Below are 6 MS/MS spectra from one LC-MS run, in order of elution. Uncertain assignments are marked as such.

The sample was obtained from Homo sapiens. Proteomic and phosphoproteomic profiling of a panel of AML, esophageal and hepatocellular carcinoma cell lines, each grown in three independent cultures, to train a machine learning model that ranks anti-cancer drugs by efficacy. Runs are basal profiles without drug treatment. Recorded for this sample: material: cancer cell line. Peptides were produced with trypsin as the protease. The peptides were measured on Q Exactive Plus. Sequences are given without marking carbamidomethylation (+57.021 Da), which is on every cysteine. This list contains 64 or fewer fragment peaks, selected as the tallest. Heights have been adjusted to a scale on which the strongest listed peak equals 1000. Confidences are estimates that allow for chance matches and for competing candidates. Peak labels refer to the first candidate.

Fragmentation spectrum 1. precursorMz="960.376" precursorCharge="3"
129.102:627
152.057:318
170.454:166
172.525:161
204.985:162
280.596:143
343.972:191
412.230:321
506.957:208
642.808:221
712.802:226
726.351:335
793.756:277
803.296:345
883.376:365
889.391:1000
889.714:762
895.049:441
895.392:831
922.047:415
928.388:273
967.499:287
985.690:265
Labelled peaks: {"y3 +HQK": 412.230, "y6 +AQD": 726.351, "y8 +QI": 967.499, "y1-H2O": 129.102, "b8-H3PO4": 803.296}
Proposed sequence: KSDGACDS[+79.9663]PSSDKENSS[+79.9663]QIAQDHQK (speculative, 15%) or KSDGACDS[+79.9663]PS[+79.9663]SDKENSSQIAQDHQK (speculative, 10%) or KSDGACDS[+79.9663]PSS[+79.9663]DKENSSQIAQDHQK (speculative, 10%) or KSDGACDS[+79.9663]PSSDKENS[+79.9663]SQIAQDHQK (speculative, 10%)
The peaks do not settle the modification site.

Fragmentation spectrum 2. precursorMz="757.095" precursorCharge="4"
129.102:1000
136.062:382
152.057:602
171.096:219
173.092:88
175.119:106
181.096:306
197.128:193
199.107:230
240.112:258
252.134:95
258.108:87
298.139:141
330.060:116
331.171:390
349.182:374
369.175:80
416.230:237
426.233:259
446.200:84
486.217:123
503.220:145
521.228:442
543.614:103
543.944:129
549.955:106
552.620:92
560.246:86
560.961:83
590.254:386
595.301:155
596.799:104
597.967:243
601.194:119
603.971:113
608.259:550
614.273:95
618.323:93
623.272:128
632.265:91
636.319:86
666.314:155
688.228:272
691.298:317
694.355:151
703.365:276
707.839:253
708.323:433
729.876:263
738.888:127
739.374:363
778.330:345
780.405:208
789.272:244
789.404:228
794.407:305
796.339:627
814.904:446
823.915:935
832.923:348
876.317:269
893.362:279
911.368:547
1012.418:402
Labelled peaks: {"y1 +R": 175.119, "y3 +SS": 349.182, "y5 +GD": 521.228, "y6 +S": 608.259, "y8 +ST": 796.339, "y9 +D": 911.368, "y10 +T": 1012.418, "b2 +QE": 258.108, "b13^2": 703.365, "b14^2 +A": 738.888, "b15^2 +T": 789.404, "y3-H2O": 331.171, "y4-H2O": 446.200, "y5-H2O": 503.220, "y6-H2O": 590.254, "y7-H2O": 691.298, "y8-H2O": 778.330, "y9-H2O": 893.362, "y13-H2O^2": 632.265, "b3-NH3": 369.175, "b6-NH3": 666.314, "b7-NH3": 794.407, "b11-NH3^2": 596.799, "b13-H2O^2": 694.355, "b14-H2O^2": 729.876, "b15-H2O^2": 780.405, "b16-H3PO4^2": 823.915, "internal AT": 173.092, "internal TP-H2O": 181.096, "internal PV": 197.128, "internal TP": 199.107, "internal PAE": 298.139, "internal EKPA": 426.233, "internal PTATD": 486.217}
Proposed sequence: QEKPAEKPAETPVATS[+79.9663]PTATDSTSGDSSR (speculative, 35%) or QEKPAEKPAET[+79.9663]PVATSPTATDSTSGDSSR (speculative, 30%) or QEKPAEKPAETPVATSPT[+79.9663]ATDSTSGDSSR (speculative, 10%) or QEKPAEKPAETPVAT[+79.9663]SPTATDSTSGDSSR (speculative, 5%)
The peaks do not settle the modification site.

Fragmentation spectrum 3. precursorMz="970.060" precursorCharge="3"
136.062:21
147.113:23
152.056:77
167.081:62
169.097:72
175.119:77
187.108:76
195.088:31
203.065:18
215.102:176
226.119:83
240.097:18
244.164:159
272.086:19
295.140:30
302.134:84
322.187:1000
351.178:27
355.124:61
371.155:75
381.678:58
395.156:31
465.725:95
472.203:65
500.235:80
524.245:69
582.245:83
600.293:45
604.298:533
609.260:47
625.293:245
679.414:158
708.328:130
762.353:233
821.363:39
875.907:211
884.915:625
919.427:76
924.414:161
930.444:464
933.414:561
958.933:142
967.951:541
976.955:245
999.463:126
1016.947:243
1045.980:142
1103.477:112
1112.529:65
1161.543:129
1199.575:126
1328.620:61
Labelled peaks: {"y1 +R": 175.119, "y2 +F": 322.187, "y4 +SD": 524.245, "y5 +T": 625.293, "y6 +H": 762.353, "y6^2": 381.678, "y8 +PA": 930.444, "y8^2": 465.725, "b2 +VD": 215.102, "b3 +S": 302.134, "y9-H3PO4": 999.463, "y9-H3PO4^2": 500.235, "y11-H3PO4": 1199.575, "y11-H3PO4^2": 600.293, "y12-H3PO4": 1328.620, "y13-H3PO4^2": 708.328, "y16-H3PO4^2": 884.915, "y18-H3PO4^2": 976.955, "y18-H2O^2": 1016.947, "b4-H2O": 371.155, "b5-H2O": 472.203, "a2": 187.108, "internal PA": 169.097, "internal DS": 203.065, "internal PQ": 226.119, "internal PAHTSD": 609.260}
Proposed sequence: VDSSTNSS[+79.9663]PSPQQSESLS[+79.9663]PAHTSDFR (tentative, 50%) or VDSSTNSSPS[+79.9663]PQQSESLS[+79.9663]PAHTSDFR (speculative, 20%) or VDSSTNS[+79.9663]SPSPQQSESLS[+79.9663]PAHTSDFR (speculative, 20%) or VDSS[+79.9663]TNSSPSPQQSESLS[+79.9663]PAHTSDFR (speculative, 5%)
The peaks do not settle the modification site.

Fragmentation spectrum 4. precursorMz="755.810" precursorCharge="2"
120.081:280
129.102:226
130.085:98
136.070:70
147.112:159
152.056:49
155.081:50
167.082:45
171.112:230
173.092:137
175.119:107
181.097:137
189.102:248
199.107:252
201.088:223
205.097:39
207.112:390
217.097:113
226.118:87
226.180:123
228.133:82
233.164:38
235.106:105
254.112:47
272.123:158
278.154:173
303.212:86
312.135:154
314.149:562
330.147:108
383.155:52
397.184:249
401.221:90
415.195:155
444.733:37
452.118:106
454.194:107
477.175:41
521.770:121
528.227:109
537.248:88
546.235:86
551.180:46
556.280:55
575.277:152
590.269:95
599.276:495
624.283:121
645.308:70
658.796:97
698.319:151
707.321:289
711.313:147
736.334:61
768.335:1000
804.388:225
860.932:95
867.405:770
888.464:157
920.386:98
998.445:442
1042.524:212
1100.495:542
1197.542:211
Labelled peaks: {"y1 +K": 147.112, "y2 +M": 278.154, "y4 +MQ": 537.248, "y5 +S": 624.283, "y6 +S": 711.313, "y7 +G": 768.335, "y8 +V": 867.405, "y9 +M": 998.445, "y1-H2O": 129.102, "y1-NH3": 130.085, "b2-H3PO4": 217.097, "b3-H3PO4": 314.149, "b4-H3PO4": 415.195, "b5-H3PO4": 546.235, "b6-H3PO4": 645.308, "internal PTM-H2O": 312.135, "internal PTM": 330.147, "immonium F": 120.081}
Proposed sequence: S[+79.9663]FPTMVGSSMQMK (good, 90%) or SFPT[+79.9663]MVGSSMQMK (speculative, 10%)
The peaks do not settle the modification site.

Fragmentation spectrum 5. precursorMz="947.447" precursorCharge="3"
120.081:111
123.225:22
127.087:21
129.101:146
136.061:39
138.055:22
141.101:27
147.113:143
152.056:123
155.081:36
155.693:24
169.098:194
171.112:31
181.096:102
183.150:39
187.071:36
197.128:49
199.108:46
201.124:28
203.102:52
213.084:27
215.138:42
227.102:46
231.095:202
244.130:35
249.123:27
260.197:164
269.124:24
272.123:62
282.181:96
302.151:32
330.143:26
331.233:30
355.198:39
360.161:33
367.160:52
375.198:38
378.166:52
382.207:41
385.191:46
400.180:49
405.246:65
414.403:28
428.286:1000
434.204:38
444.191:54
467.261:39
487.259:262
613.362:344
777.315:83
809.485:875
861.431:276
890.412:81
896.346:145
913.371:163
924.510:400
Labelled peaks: {"y1 +K": 147.113, "y2 +L": 260.197, "y3 +A": 331.233, "y4 +P": 428.286, "y6 +GQ": 613.362, "y8 +PV": 809.485, "y8^2": 405.246, "y9 +D": 924.510, "b2 +TE": 231.095, "b3 +F": 378.166, "y1-H2O": 129.101, "y17-H3PO4^2": 861.431, "b2-H2O": 213.084, "b7-H2O": 777.315, "b8-H2O": 890.412, "a2": 203.102, "internal PA-CO": 141.101, "internal PA": 169.098, "internal PT-CO": 171.112, "internal PT-H2O": 181.096, "internal GE": 187.071, "internal PV": 197.128, "internal PT": 199.108, "internal FT": 249.123, "internal PAL": 282.181, "internal GMI": 302.151, "internal PVGQ": 382.207, "internal FTQG": 434.204, "internal PTMN": 444.191, "immonium F": 120.081}
Proposed sequence: TEFTQGMILPTMNGES[+79.9663]VDPVGQPALK (tentative, 60%) or TEFTQGMILPT[+79.9663]MNGESVDPVGQPALK (speculative, 25%)
The peaks do not settle the modification site.

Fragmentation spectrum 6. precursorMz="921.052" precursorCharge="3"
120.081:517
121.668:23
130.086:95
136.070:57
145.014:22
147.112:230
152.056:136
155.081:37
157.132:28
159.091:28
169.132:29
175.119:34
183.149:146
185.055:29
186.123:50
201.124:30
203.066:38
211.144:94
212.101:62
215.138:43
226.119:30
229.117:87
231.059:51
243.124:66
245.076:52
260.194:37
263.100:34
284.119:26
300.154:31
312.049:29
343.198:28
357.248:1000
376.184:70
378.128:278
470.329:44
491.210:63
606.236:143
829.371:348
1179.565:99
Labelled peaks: {"y1 +K": 147.112, "y2 +L": 260.194, "y3 +P": 357.248, "y4 +I": 470.329, "b2 +DD": 231.059, "b3 +F": 378.128, "b4 +L": 491.210, "b5 +D": 606.236, "y1-NH3": 130.086, "y15-H3PO4^2": 829.371, "a2": 203.066, "internal IP-CO": 183.149, "internal LD-CO": 201.124, "internal IP": 211.144, "internal PN": 212.101, "internal LD": 229.117, "internal DE": 245.076, "internal DF": 263.100, "internal DLA": 300.154, "internal DFL": 376.184, "immonium F": 120.081}
Proposed sequence: DDFLDLAESPNASDTECS[+79.9663]DEIPLK (tentative, 50%) or DDFLDLAESPNAS[+79.9663]DTECSDEIPLK (speculative, 15%) or DDFLDLAESPNASDT[+79.9663]ECSDEIPLK (speculative, 15%) or DDFLDLAES[+79.9663]PNASDTECSDEIPLK (speculative, 10%)
The peaks do not settle the modification site.